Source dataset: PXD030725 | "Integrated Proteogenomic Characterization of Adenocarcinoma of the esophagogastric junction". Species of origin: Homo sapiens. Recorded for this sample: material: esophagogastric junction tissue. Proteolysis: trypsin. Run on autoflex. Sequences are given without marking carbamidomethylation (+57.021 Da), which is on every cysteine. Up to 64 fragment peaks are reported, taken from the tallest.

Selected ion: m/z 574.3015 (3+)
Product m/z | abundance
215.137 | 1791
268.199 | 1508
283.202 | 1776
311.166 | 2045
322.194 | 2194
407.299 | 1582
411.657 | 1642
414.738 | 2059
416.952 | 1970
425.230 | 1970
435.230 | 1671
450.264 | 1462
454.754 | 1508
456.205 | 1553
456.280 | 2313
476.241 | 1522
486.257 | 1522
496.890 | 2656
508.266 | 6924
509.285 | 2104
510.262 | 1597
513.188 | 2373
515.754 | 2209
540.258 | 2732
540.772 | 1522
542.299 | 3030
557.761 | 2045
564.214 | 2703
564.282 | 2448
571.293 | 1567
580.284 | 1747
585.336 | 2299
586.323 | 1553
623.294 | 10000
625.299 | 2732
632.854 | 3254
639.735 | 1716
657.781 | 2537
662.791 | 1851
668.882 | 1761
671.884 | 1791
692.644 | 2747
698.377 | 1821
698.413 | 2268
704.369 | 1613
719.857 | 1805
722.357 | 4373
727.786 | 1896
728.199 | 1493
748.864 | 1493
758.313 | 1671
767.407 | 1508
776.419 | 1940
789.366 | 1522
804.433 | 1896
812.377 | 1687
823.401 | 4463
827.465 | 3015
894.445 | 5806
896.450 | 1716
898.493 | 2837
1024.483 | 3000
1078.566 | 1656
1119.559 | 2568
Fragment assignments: 322.194 is y2 | 508.266 is y3 | 623.294 is y4 | 722.357 is y5 | 823.401 is y6 | 894.445 is y7 | 268.199 is b2 | 585.336 is b5 | 698.413 is b6 | 827.465 is b7 | 898.493 is b8 | 1119.559 is y9-NH3
Best match: (+26.02)-LKPGYLEATVDWFR
How sure: more likely than not